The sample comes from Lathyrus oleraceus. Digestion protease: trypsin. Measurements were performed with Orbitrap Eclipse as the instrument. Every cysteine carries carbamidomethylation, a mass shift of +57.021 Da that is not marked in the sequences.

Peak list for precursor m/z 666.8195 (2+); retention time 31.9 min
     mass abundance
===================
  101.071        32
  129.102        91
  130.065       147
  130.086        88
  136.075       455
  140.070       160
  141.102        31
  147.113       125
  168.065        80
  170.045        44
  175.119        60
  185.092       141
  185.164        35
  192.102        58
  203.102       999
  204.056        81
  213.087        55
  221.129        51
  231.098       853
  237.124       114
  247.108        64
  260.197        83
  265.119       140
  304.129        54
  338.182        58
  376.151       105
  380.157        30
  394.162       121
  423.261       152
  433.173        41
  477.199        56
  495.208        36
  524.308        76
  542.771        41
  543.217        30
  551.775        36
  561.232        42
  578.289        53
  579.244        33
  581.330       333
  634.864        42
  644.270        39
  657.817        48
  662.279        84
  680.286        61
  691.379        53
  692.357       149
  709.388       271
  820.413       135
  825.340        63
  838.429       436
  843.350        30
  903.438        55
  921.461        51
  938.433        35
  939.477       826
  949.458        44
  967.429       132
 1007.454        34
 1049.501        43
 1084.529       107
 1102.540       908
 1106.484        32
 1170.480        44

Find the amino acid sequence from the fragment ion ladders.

The precursor appears at m/z 666.8195 with charge 2+; its neutral mass is 1331.624 Da.

y series, C-terminal residue first, counted from water plus a proton (19.018):
y1 147.113: +128.095 = K
y2 260.197: +113.084 = L/I
y3 423.261: +163.064 = Y
y4 524.308: +101.047 = T
y5 581.330: +57.022 = G
y6 709.388: +128.058 = Q
y7 838.429: +129.041 = E
y8 939.477: +101.048 = T
y9 1102.540: +163.063 = Y
Step from the final y ion to the whole peptide (MH+): 230.09 = possibly E + T, or M + V (order not shown)

b ions: N-terminus first, starting mass one proton (1.007):
b2 231.098: +230.091 = possibly E + T, or M + V (order not shown)
b3 394.162: +163.064 = Y
b4 495.208: +101.046 = T

Together the steps give [230.091 Da]YTEQGTYLK, with each open stretch written as its mass. Mass does not tell L from I, so L stands for either.

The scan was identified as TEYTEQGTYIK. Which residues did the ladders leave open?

Gap 230.091 -> TE (230.090)
Its calculated mass is 1331.625 Da, and the precursor gives 1331.624.

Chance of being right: 0.99
Annotation: y1+ 147.11, y2+ 260.20, y3+ 423.26, y4+ 524.31, y5+ 581.33, y6+ 709.39, y7+ 838.43, y8+ 939.48, y9+ 1102.54, y9++ 551.78, b2+ 231.10, b3+ 394.16, b4+ 495.21, y1-H2O+ 129.10, y1-NH3+ 130.09, y6-H2O+ 691.38, y6-NH3+ 692.36, y7-H2O+ 820.41, y8-H2O+ 921.46, y9-H2O+ 1084.53, y9-H2O++ 542.77, b2-H2O+ 213.09, b3-H2O+ 376.15, b4-H2O+ 477.20, a2+ 203.10, precursor-H2O++ 657.82, YT-CO internal 237.12, YT-H2O internal 247.11, YT internal 265.12, immonium Q 101.07, immonium Y 136.08